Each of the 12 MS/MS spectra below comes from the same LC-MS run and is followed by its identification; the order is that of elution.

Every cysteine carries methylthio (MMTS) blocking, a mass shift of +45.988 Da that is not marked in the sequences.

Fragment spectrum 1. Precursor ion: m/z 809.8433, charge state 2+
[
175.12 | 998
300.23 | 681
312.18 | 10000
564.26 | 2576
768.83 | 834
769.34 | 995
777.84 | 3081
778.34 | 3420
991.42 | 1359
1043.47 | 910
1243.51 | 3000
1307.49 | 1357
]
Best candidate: (ac)-M(ox)DRDHINDHDHR
Estimated probability: 0.90
Share of listed intensity explained: 87% | Bond coverage: 4 of 11 | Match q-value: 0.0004 | Neutral mass: 1617.672 Da
Assigned peaks: y1 (175.12), y2 (312.18), y4 (564.26), p-CH4SO++ (777.84), p-CH4SO++ isotope (778.34), b8-CH4SO (991.42), y8 (1043.47), b10-CH4SO (1243.51)

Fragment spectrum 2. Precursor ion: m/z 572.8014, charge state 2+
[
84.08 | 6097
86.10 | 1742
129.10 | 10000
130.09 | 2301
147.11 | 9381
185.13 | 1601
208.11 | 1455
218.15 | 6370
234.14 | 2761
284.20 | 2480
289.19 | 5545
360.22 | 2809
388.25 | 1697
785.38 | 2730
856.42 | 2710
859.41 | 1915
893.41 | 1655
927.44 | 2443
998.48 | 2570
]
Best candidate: QREIEEAAAK
Estimated probability: 0.90
Share of listed intensity explained: 80% | Bond coverage: 4 of 9 | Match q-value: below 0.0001 | Neutral mass: 1143.588 Da
Assigned peaks: imm K-NH3 (84.08), imm L/I (86.10), y1-H2O (129.10), y1-NH3 (130.09), y1 (147.11), y2 (218.15), y3 (289.19), y4 (360.22), b6 (785.38), b7 (856.42), b8 (927.44), b9 (998.48)

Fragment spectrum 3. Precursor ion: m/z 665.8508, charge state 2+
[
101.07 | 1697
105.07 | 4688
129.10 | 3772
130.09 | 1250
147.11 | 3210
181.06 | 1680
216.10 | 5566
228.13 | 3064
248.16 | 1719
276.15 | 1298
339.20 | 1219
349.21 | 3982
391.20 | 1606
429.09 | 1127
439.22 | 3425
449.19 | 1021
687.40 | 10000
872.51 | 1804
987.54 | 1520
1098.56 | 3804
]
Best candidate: SQQDGKPQITTK
Estimated probability: 0.99
Share of listed intensity explained: 62% | Bond coverage: 7 of 11 | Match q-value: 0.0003 | Neutral mass: 1329.687 Da
Assigned peaks: imm Q (101.07), y1-H2O (129.10), y1-NH3 (130.09), y1 (147.11), b2 (216.10), y2 (248.16), int(PQI) (339.20), y3 (349.21), y6 (687.40), y8 (872.51), y9 (987.54)

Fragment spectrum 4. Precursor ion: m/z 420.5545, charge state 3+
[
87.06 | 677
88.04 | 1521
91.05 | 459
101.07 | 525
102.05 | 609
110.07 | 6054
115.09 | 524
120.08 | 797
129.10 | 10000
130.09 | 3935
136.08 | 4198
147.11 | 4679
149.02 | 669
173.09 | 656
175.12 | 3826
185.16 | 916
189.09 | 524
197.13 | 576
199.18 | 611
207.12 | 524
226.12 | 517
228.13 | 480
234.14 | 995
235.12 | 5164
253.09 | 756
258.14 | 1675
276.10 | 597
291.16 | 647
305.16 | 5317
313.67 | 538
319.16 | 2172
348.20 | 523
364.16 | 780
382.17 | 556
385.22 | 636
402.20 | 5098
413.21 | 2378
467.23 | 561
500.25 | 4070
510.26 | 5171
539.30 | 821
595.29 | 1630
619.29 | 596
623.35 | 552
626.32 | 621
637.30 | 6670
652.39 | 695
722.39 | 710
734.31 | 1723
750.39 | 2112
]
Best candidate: LRDDHLPHEK
Estimated probability: 0.99
Share of listed intensity explained: 63% | Bond coverage: 6 of 9 | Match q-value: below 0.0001 | Neutral mass: 1258.642 Da
Assigned peaks: imm D (88.04), imm E (102.05), imm H (110.07), y1-H2O (129.10), y1-NH3 (130.09), y1 (147.11), int(PH-CO) (207.12), int(PH) (235.12), int(DH) (253.09), y2-H2O (258.14), b5++ (319.16), int(HLP) (348.20), int(PHE) (364.16), b3 (385.22), y3 (413.21), b4 (500.25), y4 (510.26), b5-H2O (619.29), y5 (623.35), b5 (637.30), a6 (722.39), b6 (750.39)

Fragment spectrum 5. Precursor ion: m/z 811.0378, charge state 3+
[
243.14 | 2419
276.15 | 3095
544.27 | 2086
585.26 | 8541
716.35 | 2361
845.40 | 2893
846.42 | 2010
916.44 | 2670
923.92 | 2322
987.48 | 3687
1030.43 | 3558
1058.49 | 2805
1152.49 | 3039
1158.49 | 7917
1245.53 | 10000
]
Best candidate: KNDSVTAEAAAQSGASKDDHGDEK
Estimated probability: 0.99
Share of listed intensity explained: 92% | Bond coverage: 12 of 23 | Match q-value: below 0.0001 | Neutral mass: 2430.092 Da
Assigned peaks: b2 (243.14), y2 (276.15), b5 (544.27), y5 (585.26), b7 (716.35), b8 (845.40), b9 (916.44), b19++ (923.92), b10 (987.48), y9 (1030.43), b11 (1058.49), y11 (1158.49), y12 (1245.53)

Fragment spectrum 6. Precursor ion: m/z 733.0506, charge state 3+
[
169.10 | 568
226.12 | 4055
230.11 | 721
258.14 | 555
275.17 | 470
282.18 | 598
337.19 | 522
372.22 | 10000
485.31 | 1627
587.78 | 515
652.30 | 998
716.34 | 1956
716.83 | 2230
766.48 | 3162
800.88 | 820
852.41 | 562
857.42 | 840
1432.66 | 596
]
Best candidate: KLHQESEHANEQPAIIPQK
Estimated probability: 0.90
Share of listed intensity explained: 89% | Bond coverage: 7 of 18 | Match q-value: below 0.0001 | Neutral mass: 2196.130 Da
Assigned peaks: int(PA) (169.10), int(QP) (226.12), y2-NH3 (258.14), y2 (275.17), int(PAI) (282.18), y3 (372.22), y4 (485.31), b10++ (587.78), b11++ (652.30), b12++ (716.34), b12++ isotope (716.83), y7 (766.48), b7 (852.41)

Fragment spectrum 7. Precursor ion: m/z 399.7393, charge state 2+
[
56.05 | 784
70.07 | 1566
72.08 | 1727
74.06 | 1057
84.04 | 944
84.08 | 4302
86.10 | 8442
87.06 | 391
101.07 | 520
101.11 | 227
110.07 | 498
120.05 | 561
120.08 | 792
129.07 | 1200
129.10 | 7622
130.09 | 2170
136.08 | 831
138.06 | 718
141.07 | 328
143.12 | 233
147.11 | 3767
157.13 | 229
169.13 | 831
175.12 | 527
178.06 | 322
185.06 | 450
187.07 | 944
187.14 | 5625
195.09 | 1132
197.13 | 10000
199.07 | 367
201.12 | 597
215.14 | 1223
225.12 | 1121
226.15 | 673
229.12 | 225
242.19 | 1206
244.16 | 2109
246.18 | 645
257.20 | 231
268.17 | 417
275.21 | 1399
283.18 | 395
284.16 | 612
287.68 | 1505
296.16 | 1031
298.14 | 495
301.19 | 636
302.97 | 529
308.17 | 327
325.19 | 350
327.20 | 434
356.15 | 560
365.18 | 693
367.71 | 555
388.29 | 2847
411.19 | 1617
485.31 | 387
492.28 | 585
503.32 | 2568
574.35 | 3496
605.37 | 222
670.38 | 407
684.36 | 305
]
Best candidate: (pyro)-QIADLKK
Estimated probability: 0.99
Share of listed intensity explained: 64% | Bond coverage: 5 of 6 | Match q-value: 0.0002 | Neutral mass: 797.464 Da
Assigned peaks: a1 (84.04), imm K-NH3 (84.08), imm L/I (86.10), imm Q (101.07), imm K (101.11), y1-H2O (129.10), y1-NH3 (130.09), y1 (147.11), int(AD) (187.07), a2 (197.13), int(DL-CO) (201.12), b2 (225.12), int(DL) (229.12), int(LK) (242.19), y2-H2O (257.20), a3 (268.17), y2 (275.21), y5++ (287.68), b3 (296.16), y3 (388.29), b4 (411.19), y4-H2O (485.31), y4 (503.32), y5 (574.35)

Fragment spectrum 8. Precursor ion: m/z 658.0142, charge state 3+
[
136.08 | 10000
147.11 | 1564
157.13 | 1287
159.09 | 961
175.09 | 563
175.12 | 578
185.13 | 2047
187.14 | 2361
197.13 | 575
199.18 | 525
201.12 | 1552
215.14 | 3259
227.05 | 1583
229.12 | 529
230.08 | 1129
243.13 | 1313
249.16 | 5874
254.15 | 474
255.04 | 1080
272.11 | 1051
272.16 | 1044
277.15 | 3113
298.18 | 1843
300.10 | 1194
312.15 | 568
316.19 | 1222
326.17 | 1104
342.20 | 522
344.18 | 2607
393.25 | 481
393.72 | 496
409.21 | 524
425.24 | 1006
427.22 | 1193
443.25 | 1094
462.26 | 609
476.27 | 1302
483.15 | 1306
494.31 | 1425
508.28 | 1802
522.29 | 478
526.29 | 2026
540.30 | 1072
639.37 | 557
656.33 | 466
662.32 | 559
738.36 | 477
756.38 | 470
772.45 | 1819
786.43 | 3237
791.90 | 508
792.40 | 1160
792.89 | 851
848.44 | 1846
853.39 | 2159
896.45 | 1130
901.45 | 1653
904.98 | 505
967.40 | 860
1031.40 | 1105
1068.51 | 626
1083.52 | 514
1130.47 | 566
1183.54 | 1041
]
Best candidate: YLLASLKDSKDFDESLK
Estimated probability: 0.99
Share of listed intensity explained: 38% | Bond coverage: 11 of 16 | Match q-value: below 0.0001 | Neutral mass: 1971.021 Da
Assigned peaks: imm Y (136.08), y1 (147.11), a2 (249.16), int(LAS-H2O) (254.15), int(LAS) (272.16), b2 (277.15), y4 (476.27), y11++ (656.33), y6 (738.36), y13++ (756.38), b7-NH3 (772.45), y14++ (791.90), y15++ (848.44), y7 (853.39), y16++ (904.98), y9 (1068.51), y10 (1183.54)

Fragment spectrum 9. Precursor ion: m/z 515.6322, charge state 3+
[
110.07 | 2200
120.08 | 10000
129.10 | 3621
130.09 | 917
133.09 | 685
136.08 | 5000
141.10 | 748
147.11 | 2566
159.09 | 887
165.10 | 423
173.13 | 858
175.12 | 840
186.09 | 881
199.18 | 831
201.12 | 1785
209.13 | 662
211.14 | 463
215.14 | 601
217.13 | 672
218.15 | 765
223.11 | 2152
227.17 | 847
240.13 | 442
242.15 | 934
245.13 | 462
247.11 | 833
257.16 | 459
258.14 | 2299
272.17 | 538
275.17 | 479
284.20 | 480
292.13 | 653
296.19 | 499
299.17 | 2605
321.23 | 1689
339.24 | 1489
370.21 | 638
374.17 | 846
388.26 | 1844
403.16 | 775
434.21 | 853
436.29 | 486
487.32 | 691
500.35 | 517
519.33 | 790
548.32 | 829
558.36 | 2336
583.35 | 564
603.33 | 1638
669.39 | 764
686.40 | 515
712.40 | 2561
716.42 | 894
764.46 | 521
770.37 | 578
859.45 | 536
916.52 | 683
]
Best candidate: KPIPFEFQAVIQK
Estimated probability: 0.99
Share of listed intensity explained: 55% | Bond coverage: 9 of 12 | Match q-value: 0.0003 | Neutral mass: 1543.875 Da
Assigned peaks: imm F (120.08), y1-H2O (129.10), y1-NH3 (130.09), y1 (147.11), b2-NH3 (209.13), int(PI) (211.14), int(PF-CO) (217.13), int(IQ) (242.15), int(PF) (245.13), y2-H2O (257.16), y2-NH3 (258.14), y2 (275.17), int(AVI) (284.20), int(QAV) (299.17), b3-H2O (321.23), b3 (339.24), int(PFE) (374.17), y3 (388.26), b4 (436.29), y4 (487.32), y5 (558.36), b5 (583.35), y6-NH3 (669.39), b6 (712.40)

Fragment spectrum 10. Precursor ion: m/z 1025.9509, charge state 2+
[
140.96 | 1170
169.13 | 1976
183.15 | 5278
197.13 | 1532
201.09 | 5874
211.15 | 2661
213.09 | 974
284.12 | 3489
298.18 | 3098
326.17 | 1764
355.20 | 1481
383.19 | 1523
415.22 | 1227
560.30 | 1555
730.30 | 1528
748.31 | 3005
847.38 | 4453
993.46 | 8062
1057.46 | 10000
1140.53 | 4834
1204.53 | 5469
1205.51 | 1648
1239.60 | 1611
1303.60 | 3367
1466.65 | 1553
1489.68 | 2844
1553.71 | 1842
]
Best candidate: DGDPISYVFPGYSTTEM(ox)R
Estimated probability: 0.90
Share of listed intensity explained: 62% | Bond coverage: 5 of 17 | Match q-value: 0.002 | Neutral mass: 2049.887 Da
Assigned peaks: int(PIS) (298.18), int(DPI) (326.17), int(GDPI) (383.19), b7-H2O (730.30), b7 (748.31), b8 (847.38), y9-CH4SO (993.46), y9 (1057.46), y10-CH4SO (1140.53), y10 (1204.53), y11-CH4SO (1239.60), y11 (1303.60), y12 (1466.65), y13 (1553.71)

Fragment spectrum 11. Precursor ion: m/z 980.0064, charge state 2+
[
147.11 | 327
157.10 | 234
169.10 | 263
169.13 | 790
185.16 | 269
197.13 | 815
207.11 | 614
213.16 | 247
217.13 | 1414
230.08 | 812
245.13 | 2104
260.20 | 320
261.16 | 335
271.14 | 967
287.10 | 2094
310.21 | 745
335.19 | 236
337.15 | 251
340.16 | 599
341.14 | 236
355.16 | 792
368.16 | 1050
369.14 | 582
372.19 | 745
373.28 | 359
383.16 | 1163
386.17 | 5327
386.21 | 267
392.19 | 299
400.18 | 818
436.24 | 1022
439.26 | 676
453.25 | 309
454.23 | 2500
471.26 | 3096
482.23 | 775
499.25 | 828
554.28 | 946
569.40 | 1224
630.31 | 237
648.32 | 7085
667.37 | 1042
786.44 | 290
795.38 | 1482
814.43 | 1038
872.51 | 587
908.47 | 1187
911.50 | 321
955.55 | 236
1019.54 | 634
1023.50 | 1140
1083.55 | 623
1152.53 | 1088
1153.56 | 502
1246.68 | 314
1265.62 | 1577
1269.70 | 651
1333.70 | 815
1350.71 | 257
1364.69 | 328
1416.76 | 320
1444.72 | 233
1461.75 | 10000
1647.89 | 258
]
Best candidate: SFPFFSNLM(ox)SSEPVLLK
Estimated probability: 0.90
Share of listed intensity explained: 12% | Bond coverage: 9 of 16 | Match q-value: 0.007 | Neutral mass: 1957.998 Da
Assigned peaks: y1 (147.11), a2 (207.11), y2 (260.20), y3 (373.28), y5 (569.40), y14++ (814.43), y8 (872.51), y9 (1019.54), b9-CH4SO (1023.50), y11 (1246.68), y12-CH4SO (1269.70), y12 (1333.70), y13-CH4SO (1416.76)

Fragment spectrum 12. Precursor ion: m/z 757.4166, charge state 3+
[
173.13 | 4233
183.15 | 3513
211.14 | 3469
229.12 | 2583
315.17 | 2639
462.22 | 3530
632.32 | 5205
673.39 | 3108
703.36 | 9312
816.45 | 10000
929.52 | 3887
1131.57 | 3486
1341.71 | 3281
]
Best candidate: VDVGM(ox)GIKDSLPLLLAAVEEGK
Estimated probability: 0.90
Share of listed intensity explained: 87% | Bond coverage: 6 of 21 | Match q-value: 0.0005 | Neutral mass: 2269.228 Da
Assigned peaks: int(LP-CO) (183.15), int(LP) (211.14), int(VE) (229.12), y3-H2O (315.17), y4 (462.22), y6 (632.32), y7 (703.36), y8 (816.45), y9 (929.52), b11 (1131.57), b13 (1341.71)

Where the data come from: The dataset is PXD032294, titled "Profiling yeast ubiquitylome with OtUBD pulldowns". Source species: Saccharomyces cerevisiae. The enzyme used for digestion was trypsin. Acquisition was done on Q Exactive.